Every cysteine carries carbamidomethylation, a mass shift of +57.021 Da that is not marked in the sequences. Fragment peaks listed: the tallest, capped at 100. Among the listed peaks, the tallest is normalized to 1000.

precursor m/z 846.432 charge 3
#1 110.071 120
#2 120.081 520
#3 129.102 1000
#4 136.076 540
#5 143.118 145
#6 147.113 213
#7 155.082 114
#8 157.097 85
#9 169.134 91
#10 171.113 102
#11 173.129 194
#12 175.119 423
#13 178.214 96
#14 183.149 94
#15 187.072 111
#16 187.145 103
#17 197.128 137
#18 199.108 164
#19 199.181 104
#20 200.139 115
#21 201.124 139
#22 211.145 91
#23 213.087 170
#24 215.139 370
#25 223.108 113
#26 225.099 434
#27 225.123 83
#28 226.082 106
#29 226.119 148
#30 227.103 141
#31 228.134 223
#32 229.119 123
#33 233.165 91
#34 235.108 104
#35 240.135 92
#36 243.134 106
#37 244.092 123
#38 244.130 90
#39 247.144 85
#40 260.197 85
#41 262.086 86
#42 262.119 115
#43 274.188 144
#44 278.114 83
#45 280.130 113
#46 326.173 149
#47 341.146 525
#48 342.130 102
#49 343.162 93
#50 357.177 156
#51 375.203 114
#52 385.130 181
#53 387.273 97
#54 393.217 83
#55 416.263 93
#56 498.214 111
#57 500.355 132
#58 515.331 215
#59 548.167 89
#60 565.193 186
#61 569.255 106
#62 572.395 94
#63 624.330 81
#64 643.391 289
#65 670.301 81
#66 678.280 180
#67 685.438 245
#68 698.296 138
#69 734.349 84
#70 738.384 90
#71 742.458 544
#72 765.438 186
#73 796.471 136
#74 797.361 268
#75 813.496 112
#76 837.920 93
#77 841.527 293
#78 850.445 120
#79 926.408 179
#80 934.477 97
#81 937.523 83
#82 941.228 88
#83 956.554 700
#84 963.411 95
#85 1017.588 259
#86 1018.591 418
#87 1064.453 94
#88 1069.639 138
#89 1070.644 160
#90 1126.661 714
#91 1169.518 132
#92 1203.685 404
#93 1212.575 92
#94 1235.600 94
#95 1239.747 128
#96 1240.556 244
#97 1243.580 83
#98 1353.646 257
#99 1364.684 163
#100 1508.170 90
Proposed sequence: SSM(ox)NEIIDNYNLGIDVVQVQIR as its M+1 isotope
Probability: 90%
Chemical formula: C108H178N30O38S
Calculated mass: 2535.2639 Da
Bond coverage: 12 of 21
Neutral mass: 2536.274 Da (M+1 peak)
Stretches of unproven order: S1-E5, I7-N11, Q20-I21
Matched peaks: 175.119 (y1), 416.263 (y3), 515.331 (y4), 643.391 (y5), 742.458 (y6), 841.527 (y7), 956.554 (y8), 1069.639 (y9), 1126.661 (y10), 1239.747 (y11), 565.193 (b5), 678.280 (b6), 548.167 (b5-NH3), 343.162 (IDN internal), 357.177 (NEI internal), 136.076 (imm. Y), 1070.644 (y9+i)

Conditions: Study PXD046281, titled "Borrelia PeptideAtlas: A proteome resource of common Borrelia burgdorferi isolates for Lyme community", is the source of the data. The sample was prepared from Borreliella burgdorferi. Recorded for this sample: run type: fraction series; strain: B31-5A4; extract: total proteome, high pH reversed-phase fractionation; fraction: fraction 5.